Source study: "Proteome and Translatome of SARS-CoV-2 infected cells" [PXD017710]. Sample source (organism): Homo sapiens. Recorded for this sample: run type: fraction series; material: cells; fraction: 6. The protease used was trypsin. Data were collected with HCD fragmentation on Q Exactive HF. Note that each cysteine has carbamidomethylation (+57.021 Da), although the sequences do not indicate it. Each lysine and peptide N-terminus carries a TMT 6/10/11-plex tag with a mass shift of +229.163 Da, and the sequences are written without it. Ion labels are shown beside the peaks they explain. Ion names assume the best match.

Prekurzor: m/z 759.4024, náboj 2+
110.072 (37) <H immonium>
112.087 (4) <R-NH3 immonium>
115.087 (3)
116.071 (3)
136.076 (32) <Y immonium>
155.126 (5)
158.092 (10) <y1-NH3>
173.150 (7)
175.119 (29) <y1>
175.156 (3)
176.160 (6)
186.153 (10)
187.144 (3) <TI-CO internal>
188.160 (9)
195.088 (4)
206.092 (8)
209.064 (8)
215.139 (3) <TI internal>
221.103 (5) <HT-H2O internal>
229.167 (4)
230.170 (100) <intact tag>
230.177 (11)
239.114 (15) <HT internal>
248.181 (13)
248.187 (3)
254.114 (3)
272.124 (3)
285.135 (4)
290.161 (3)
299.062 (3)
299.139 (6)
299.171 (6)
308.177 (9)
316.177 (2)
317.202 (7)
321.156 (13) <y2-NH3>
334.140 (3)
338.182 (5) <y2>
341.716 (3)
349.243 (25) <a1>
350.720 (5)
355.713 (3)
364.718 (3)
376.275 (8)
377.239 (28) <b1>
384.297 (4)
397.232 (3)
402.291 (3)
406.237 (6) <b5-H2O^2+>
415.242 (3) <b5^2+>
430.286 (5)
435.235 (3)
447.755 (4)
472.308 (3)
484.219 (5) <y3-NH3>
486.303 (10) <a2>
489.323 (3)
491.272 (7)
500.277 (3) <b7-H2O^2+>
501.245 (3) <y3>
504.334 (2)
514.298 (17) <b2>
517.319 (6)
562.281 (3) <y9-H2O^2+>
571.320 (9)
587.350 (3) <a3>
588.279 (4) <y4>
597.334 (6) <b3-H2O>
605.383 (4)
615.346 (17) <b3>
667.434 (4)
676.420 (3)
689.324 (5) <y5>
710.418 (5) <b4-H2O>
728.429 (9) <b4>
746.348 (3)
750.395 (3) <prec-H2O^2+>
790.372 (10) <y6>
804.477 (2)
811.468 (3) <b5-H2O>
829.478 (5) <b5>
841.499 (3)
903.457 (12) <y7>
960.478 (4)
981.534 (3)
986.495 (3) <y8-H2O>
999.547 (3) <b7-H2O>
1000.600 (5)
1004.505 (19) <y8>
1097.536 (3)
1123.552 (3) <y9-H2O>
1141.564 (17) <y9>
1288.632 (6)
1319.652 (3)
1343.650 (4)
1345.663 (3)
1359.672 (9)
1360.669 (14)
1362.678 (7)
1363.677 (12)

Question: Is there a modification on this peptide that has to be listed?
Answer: The answer is no.

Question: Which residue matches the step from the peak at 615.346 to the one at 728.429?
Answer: A difference of 113.083 is observed; it matches leucine or isoleucine (L/I), residue mass 113.084.

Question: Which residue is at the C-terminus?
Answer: Residue: arginine (R).

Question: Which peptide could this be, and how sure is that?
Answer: FHTITTSYYR (confidence 0.99)

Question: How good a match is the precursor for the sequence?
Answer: The theoretical m/z is 759.4011, which gives an error of +1.7 ppm.

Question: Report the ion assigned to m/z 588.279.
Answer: The ion y4 gives the peak at m/z 588.279; it corresponds to the last 4 residues (SYYR), charge 1+.

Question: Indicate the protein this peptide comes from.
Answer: Ras-related protein Rab-10 (RAB10, P61026), residues 71 to 80.